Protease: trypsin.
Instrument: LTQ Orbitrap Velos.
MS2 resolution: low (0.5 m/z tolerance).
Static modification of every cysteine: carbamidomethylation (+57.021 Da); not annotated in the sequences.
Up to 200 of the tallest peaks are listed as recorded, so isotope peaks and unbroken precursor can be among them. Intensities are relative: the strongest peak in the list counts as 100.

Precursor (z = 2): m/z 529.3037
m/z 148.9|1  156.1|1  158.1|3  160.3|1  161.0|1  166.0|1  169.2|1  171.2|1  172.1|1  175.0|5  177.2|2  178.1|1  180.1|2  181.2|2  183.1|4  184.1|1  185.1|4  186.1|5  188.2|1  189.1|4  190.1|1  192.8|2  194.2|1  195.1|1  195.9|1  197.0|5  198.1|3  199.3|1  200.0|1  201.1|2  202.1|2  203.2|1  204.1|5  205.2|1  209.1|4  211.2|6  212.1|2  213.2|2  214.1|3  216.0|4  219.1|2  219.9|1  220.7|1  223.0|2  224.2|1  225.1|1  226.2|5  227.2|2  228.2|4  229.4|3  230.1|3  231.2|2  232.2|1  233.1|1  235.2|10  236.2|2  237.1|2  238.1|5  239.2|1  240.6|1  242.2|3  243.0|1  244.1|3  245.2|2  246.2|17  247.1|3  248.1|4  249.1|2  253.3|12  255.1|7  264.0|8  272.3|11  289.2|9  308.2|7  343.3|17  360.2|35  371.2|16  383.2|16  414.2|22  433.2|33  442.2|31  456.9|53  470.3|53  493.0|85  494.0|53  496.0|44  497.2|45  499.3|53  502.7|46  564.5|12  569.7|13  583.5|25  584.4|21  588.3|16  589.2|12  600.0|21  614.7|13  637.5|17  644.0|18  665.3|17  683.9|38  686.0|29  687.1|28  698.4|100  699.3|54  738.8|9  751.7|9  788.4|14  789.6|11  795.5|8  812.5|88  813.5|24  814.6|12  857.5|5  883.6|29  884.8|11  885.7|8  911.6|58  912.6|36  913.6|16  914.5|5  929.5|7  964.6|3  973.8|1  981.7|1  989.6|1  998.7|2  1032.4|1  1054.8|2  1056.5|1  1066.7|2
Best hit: SLEQLQLAR
ID confidence: 20%
Other candidates: (+26.02)-AIATSTQLAR (10%); other (70%)
Different peptides fit this precursor.
Fragment annotation for the first candidate:
812.5	b(7)
883.6	b(8)
583.5	y(5)-NH3
813.5	b(7) isotope
246.2	y(2)
795.5	b(7)-NH3
175.0	y(1)
857.5	y(7)
228.2	y(2)-H2O
183.1	b(2)-H2O
158.1	y(1)-NH3
244.1	y(4)++